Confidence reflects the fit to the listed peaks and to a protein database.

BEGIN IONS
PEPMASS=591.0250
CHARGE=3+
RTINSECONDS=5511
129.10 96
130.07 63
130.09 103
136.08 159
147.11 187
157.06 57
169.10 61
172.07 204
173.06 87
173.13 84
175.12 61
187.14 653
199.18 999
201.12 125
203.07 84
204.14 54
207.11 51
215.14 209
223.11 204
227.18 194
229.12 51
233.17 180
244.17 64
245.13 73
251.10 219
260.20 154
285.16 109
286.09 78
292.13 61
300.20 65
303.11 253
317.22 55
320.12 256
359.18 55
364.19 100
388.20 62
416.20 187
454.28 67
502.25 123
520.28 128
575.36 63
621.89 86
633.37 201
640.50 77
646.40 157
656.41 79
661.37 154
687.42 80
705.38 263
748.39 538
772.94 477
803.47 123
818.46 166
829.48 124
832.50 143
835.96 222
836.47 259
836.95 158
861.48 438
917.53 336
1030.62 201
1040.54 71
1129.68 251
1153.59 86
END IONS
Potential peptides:
#1 LLGNMIVIVLGH[Carbamidomethyl]HLGK, 70%
Measured neutral mass: 1770.053 Da
Annotation: 129.10 (y1-H2O); 130.09 (y1-NH3); 147.11 (y1); 199.18 (a2); 204.14 (y2); 227.18 (b2); 285.16 (internal LGN); 303.11 (internal GNM); 317.22 (y3); 359.18 (internal NMI); 416.20 (internal LGNM); 454.28 (y4); 502.25 (internal LGH[Carbamidomethyl]H); 621.89 (y11²⁺); 687.42 (y12²⁺); 705.38 (y6); 772.94 (y14²⁺); 818.46 (y7); 829.48 (y15²⁺); 917.53 (y8); 1030.62 (y9); 1129.68 (y10)

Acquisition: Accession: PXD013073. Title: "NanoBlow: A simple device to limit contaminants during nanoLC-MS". The sample was prepared from Mus musculus. Peptides were generated by digestion with trypsin. For these measurements the instrument was Q Exactive and fragmentation was done by HCD.